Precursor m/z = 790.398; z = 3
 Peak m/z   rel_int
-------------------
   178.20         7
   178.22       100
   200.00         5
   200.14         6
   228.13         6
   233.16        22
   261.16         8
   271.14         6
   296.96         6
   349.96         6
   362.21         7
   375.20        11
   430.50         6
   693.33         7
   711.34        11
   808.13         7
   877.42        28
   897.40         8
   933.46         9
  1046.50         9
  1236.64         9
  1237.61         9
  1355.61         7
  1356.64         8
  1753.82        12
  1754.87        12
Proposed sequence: FINLQPSTLTDK[GG]WYGESQK
ID confidence: probable
Monoisotopic mass: 2368.1699 Da; Share of listed intensity explained: 39%; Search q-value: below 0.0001; Protein match: Outer mitochondrial transmembrane helix translocase (ATAD1, Q8NBU5); Precursor neutral mass: 2368.172 Da; Order not shown by the fragments: F1-I2, L4-Q5, P6-L9, T10-K12, Y14-E16, S17-K19
Ion assignments:
877.42	y14++
233.16	a2
1753.82	y14
711.34	y6
375.20	b3
1046.50	y17-NH3++
897.40	y7
261.16	b2
1355.61	y10
362.21	y3
693.33	y6-H2O

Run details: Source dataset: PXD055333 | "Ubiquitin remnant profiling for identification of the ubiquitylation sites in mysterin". Sample source (organism): Homo sapiens. The protein sample was treated with trypsin for digestion. How were the spectra acquired? On Orbitrap Fusion Lumos, using HCD.